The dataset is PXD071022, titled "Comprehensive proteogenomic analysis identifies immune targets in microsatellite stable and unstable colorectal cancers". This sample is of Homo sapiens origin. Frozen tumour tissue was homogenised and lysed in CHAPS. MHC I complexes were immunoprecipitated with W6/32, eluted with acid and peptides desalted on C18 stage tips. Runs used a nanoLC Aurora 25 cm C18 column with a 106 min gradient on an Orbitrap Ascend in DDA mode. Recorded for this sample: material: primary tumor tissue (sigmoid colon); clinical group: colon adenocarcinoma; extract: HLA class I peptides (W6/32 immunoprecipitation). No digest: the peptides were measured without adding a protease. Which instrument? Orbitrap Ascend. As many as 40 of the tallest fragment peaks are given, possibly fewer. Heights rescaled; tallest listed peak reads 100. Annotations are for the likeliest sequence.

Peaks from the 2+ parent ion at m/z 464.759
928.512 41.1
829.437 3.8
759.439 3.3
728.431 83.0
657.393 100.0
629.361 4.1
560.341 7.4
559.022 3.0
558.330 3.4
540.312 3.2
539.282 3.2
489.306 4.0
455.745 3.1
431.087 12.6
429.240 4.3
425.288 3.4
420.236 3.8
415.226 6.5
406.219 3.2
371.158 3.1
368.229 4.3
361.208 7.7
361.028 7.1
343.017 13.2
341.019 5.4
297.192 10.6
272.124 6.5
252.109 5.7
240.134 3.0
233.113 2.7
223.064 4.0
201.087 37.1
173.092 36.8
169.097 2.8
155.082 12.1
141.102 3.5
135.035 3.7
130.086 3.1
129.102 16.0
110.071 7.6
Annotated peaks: 233.11 [y2] | 361.21 [y3] | 489.31 [y4] | 560.34 [y5] | 657.39 [y6] | 728.43 [y7] | 429.24 [y8++] | 201.09 [b2] | 272.12 [b3] | 406.22 [b8++] | 420.24 [y8-H2O++] | 173.09 [a2] | 928.51 [p] | 141.10 [internal AP-CO] | 169.10 [internal AP] | 240.13 [internal APA] | 297.19 [internal PAK] | 368.23 [internal APAK] | 425.29 [internal PAKK] | 540.31 [internal PAKKD]
Peptide matches:
1. AEAPAKKDV - 0.99
Modified residues: none | Theoretical neutral mass: 927.5025 Da | Cleavages seen: 8 of 8 | Protein match: Spliceosome RNA helicase DDX39B (DDX39B, Q13838)